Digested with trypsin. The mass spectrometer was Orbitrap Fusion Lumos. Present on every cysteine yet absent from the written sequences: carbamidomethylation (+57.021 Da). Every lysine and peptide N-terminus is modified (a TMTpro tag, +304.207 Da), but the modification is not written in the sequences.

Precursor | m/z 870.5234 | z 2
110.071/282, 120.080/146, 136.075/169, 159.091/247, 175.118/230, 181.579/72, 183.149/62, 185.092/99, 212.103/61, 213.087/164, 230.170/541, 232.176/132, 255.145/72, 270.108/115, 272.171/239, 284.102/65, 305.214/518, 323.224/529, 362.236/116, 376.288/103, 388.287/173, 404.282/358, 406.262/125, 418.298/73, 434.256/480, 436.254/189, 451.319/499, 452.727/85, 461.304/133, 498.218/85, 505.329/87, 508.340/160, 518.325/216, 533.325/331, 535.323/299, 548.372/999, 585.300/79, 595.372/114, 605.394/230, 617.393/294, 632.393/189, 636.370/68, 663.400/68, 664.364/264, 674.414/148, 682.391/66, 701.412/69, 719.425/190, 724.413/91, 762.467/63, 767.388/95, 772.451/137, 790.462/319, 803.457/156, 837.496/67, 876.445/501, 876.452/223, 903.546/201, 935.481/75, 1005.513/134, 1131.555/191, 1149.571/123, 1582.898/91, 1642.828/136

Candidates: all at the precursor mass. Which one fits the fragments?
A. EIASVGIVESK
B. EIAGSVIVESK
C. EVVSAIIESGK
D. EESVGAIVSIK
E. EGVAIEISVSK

Result: C, EVVSAIIESGK. The counts of b and y ions that match are 3 for A, 3 for B, 11 for C, 2 for D and 2 for E.

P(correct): 0.99
Peaks accounted for: cleaved tag 305.214; a1 406.262; b1 434.256; y1 451.319; a2 505.329; y2 508.340; b2 533.325; y3 595.372; b3 632.393; b4-18 701.412; b4 719.425; y4 724.413; a5 762.467; b5-18 772.451; b5 790.462; y5 837.496; b6 903.546